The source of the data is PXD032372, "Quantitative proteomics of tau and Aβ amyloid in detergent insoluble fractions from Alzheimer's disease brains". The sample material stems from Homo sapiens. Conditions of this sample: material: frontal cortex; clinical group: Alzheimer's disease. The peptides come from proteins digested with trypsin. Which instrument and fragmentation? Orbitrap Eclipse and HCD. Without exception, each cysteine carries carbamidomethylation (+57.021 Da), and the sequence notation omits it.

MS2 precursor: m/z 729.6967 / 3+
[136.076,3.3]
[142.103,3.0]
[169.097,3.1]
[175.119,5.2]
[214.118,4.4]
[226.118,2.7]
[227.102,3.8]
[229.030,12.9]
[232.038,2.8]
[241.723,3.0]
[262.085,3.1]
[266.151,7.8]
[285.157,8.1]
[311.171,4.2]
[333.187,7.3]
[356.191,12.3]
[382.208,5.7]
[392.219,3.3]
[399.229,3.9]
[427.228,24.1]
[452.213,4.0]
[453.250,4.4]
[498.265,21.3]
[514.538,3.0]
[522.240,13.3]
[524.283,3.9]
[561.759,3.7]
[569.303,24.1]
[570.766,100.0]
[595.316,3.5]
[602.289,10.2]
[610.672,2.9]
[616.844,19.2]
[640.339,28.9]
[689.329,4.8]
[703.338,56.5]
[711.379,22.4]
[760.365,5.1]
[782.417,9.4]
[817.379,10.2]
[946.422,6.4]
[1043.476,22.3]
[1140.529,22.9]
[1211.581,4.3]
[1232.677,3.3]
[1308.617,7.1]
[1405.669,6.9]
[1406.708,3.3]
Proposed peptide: AAAAAAAAAAAPPAPPEGASPGDSAR
Probability correct: 99%
PTMs: none
Formula: C92H147N29O33
Monoisotopic mass: 2186.0716 Da
Error: -1.5 ppm
Matched intensity: 83%
Bonds covered: 19 of 25
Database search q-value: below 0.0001
Protein match: Caskin-1 (CASKIN1, Q8WXD9)
Species: Homo sapiens
Precursor neutral mass: 2186.068 Da
Explained peaks: y(1) +R 175.119, y(3) +SA 333.187, y(6) +PGD 602.289, y(7) +S 689.329, y(8) +A 760.365, y(9) +G 817.379, y(10) +E 946.422, y(11) +P 1043.476, y(11)²⁺ 522.240, y(12) +P 1140.529, y(12)²⁺ 570.766, y(14) +PA 1308.617, y(15) +P 1405.669, y(15)²⁺ 703.338, b(3) +AAA 214.118, b(4) +A 285.157, b(5) +A 356.191, b(6) +A 427.228, b(7) +A 498.265, b(8) +A 569.303, b(9) +A 640.339, b(10) +A 711.379, b(11) +A 782.417, y(12)-H2O²⁺ 561.759, AP internal 169.097, PE internal 227.102, APP internal 266.151, AAAP internal 311.171, PPEGA internal 452.213